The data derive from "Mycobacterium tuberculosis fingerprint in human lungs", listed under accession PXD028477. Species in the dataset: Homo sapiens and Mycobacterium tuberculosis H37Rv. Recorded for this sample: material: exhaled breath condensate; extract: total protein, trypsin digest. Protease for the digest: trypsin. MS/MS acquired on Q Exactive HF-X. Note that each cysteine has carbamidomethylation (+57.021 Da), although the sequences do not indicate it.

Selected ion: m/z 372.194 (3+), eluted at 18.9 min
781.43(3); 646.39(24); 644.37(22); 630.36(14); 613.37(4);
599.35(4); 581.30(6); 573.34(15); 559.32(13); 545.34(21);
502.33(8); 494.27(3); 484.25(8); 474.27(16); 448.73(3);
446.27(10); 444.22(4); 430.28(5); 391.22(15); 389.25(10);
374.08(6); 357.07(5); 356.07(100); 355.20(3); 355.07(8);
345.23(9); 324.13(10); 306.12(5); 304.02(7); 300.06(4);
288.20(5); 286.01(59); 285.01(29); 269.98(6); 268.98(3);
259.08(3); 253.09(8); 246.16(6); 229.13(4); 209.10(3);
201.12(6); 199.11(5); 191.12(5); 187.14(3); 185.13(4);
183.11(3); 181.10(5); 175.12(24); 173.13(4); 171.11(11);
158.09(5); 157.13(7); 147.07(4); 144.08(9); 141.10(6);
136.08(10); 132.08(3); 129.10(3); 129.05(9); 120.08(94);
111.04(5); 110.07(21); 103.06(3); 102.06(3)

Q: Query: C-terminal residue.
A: R = arginine.

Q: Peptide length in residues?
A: Length: 10 residues.

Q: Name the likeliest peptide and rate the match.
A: FADHAVEVAR
Certainty: 0.99

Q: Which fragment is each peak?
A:
Imm-E	102.06
Imm-H	110.07
Imm-F	120.08
y1-NH3+	158.09
y1+	175.12
a2+	191.12
y2-NH3+	229.13
y2+	246.16
int ADH	324.13
y3+	345.23
y7++	391.22
y8++	448.73
y4+	474.27
y9++	484.25
y5+	573.34
y6+	644.37
y7+	781.43

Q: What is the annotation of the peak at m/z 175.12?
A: The m/z 175.12 peak is y1+, meaning the last residue (R), charge 1+.

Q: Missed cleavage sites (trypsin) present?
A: None were missed.

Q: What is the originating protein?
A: Phosphate-specific transport system accessory protein PhoU homolog 2 (phoU2, P9WI95, Mycobacterium tuberculosis), residues 193 to 202.